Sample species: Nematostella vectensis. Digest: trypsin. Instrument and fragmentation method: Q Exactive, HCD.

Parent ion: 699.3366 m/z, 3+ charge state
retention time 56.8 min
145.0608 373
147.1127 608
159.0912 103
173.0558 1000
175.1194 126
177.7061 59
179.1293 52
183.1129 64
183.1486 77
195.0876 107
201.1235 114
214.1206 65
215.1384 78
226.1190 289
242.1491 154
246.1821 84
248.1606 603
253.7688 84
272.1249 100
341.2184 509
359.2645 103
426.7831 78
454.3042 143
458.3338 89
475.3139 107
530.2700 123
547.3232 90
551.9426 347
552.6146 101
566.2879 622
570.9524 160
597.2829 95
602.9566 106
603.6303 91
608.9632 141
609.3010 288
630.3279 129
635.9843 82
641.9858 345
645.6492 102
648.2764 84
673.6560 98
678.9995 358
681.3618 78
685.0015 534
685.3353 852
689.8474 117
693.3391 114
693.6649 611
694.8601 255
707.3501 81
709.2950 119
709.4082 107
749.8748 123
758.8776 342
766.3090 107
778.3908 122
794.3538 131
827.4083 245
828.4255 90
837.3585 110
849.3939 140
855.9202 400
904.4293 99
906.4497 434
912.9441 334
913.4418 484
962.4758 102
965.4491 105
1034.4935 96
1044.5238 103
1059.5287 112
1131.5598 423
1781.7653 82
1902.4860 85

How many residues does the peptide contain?
Length: 18 residues.

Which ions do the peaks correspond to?
b1	173.0558
y9^2	566.2879
prec-17^3	693.6649
y1	147.1127
y2	248.1606
y16^2 isotope	913.4418
y7	906.4497
y9	1131.5598
y15^2	855.9202
a1	145.0608
y17^3	641.9858
y13^2	758.8776
y16^2	912.9441
internal PQ	226.1190
y16^3 isotope	609.3010
y14^2	827.4083
y15^3	570.9524
y16^3	608.9632
y10^2	630.3279
y13-18^2	749.8748
y6	778.3908
b6	709.2950
prec-18^3	693.3391
b8	837.3585
b7	766.3090
internal GH	195.0876
b9	965.4491
imm W	159.0912
y17^2	962.4758
b2	272.1249
y16-17^2	904.4293
y8	1034.4935
y4	547.3232
y5	707.3501
internal LT	215.1384
internal VN	214.1206

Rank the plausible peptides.
(carb)-EVNGHEGAKPQQAC(cam)WLTK
How sure: highly likely